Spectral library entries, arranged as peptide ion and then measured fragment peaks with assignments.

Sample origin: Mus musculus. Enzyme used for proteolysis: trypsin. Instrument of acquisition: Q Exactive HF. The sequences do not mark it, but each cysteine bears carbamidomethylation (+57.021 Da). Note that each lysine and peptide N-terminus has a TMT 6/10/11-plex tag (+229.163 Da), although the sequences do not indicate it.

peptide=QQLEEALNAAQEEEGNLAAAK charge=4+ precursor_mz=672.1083
120.081	21	?
136.076	16	?
141.102	6	?
157.134	5	?
158.092	6	NA-CO internal
167.093	19	?
169.061	5	?
169.097	11	?
175.119	15	?
183.149	4	?
186.087	13	NA internal
197.129	6	?
200.103	5	AQ internal
213.087	11	?
228.134	12	LN internal
230.113	4	QE-CO internal
230.170	74	tag ion
240.098	5	QE-H2O internal
241.082	20	EE-H2O internal
258.108	12	QE internal
259.092	17	EE internal
299.171	4	ALN internal
300.189	5	?
358.228	16	b1
376.276	100	y1
387.151	4	QEE internal
429.232	13	?
447.313	69	y2
464.750	5	?
475.343	4	?
486.288	38	b2
489.360	5	?
491.303	6	?
517.346	4	?
518.350	70	y3
551.355	4	?
551.857	5	?
571.788	13	?
573.308	79	?
576.392	4	?
585.866	13	?
586.367	15	?
589.387	56	y4
594.871	16	?
599.372	32	b3
604.827	4	?
613.832	20	?
638.350	5	?
640.838	4	?
642.908	4	?
651.914	5	?
665.419	6	?
709.560	7	?
709.593	6	?
720.376	15	?
728.415	36	b4
734.391	4	?
815.390	5	?
833.459	10	?
857.457	44	b5
928.493	45	b6
1041.576	6	b7
1155.622	4	b8
2741.972	4	?
Assignment confidence: 0.99

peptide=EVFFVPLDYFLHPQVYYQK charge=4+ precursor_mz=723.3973
120.081	74	immonium F
136.076	26	immonium Y
175.119	4	?
183.150	35	PL-CO internal
185.165	4	?
198.124	4	PQ-CO internal
201.123	5	?
211.144	10	PL internal
226.119	30	PQ internal
230.170	60	tag ion
235.119	5	HP internal
248.181	11	?
251.103	5	DY-CO internal
251.151	4	LH internal
263.139	12	VY internal
279.097	10	DY internal
283.145	4	?
298.086	66	?
300.155	5	?
325.187	5	PQV internal
326.171	40	PLD internal
328.187	4	?
331.218	14	a1
353.128	85	?
359.213	41	b1
376.276	77	y1
426.166	11	DYF internal
429.126	63	?
430.287	9	a2
458.282	58	b2
461.240	4	?
487.307	12	y2-NH3
489.235	5	PLDY internal
489.360	49	?
500.200	20	?
504.334	20	y2
528.195	34	?
561.336	6	?
577.355	16	a3
602.445	16	?
605.350	100	b3
606.797	4	?
636.303	4	PLDYF internal
641.280	5	?
648.314	4	?
659.420	4	?
667.399	18	y3
673.482	24	?
690.377	5	?
708.680	11	?
729.456	4	?
752.419	63	b4
788.508	30	?
830.463	16	y4
837.447	13	?
843.496	6	?
851.488	21	b5
901.593	35	?
929.529	11	y5
950.533	9	?
1001.454	6	?
1050.612	4	?
1154.641	32	y7
2219.355	4	?
Assignment confidence: 0.99